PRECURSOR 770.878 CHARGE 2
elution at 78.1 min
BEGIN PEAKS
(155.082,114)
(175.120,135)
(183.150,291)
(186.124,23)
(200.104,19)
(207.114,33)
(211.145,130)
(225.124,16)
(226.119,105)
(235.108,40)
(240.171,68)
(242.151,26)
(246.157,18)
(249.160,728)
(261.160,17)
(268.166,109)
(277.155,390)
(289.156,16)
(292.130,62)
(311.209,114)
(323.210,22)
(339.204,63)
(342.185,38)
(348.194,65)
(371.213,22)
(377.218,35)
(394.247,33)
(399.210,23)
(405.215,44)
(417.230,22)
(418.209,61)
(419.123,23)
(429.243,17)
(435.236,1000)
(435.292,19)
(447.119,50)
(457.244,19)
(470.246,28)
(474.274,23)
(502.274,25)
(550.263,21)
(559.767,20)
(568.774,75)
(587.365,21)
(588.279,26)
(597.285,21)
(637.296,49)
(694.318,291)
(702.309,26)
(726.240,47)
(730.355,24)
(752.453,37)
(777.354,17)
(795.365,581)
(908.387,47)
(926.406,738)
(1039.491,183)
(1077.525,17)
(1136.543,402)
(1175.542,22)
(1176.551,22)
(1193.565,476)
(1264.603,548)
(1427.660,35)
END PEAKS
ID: LYAGPIMTGSDPYR
Estimated confidence: 0.99
Mods: none
Elemental formula: C69H105N17O21S
Calculated mass: 1539.7392 Da
Protein's organism: Bombyx mori
Residues the ladder does not order: P12-Y13
Identified fragments:
BEGIN PEAKS
(155.082,114) internal GP
(175.120,135) y1
(183.150,291) internal PI-CO
(186.124,23) unassigned
(200.104,19) unassigned
(207.114,33) internal YA-CO
(211.145,130) internal PI
(225.124,16) unassigned
(226.119,105) internal AGP
(235.108,40) internal YA
(240.171,68) unassigned
(242.151,26) unassigned
(246.157,18) unassigned
(249.160,728) a2
(261.160,17) unassigned
(268.166,109) internal GPI
(277.155,390) b2
(289.156,16) unassigned
(292.130,62) internal YAG
(311.209,114) unassigned
(323.210,22) unassigned
(339.204,63) internal AGPI
(342.185,38) internal PIM
(348.194,65) b3
(371.213,22) unassigned
(377.218,35) a4
(394.247,33) unassigned
(399.210,23) internal GPIM
(405.215,44) b4
(417.230,22) unassigned
(418.209,61) y3-NH3
(419.123,23) unassigned
(429.243,17) unassigned
(435.236,1000) y3
(435.292,19) unassigned
(447.119,50) unassigned
(457.244,19) unassigned
(470.246,28) unassigned
(474.274,23) unassigned
(502.274,25) unassigned
(550.263,21) y4
(559.767,20) y10-H2O(2+)
(568.774,75) y10(2+)
(587.365,21) unassigned
(588.279,26) y11-H2O(2+)
(597.285,21) y11(2+)
(637.296,49) y5
(694.318,291) y6
(702.309,26) unassigned
(726.240,47) unassigned
(730.355,24) unassigned
(752.453,37) unassigned
(777.354,17) y7-H2O
(795.365,581) y7
(908.387,47) y8-H2O
(926.406,738) y8
(1039.491,183) y9
(1077.525,17) unassigned
(1136.543,402) y10
(1175.542,22) unassigned
(1176.551,22) unassigned
(1193.565,476) y11
(1264.603,548) y12
(1427.660,35) y13
END PEAKS

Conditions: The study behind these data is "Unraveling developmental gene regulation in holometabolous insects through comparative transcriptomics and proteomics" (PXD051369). organism=Bombyx mori. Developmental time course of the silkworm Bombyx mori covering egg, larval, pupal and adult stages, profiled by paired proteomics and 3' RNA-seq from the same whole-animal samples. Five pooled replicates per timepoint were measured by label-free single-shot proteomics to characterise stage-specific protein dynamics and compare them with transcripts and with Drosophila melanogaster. Sample conditions: material: whole animal; time: pupa, day 3 post-pupation; stage: pupa. The protease used was trypsin. Recorded with HCD fragmentation (instrument: Orbitrap Exploris 480).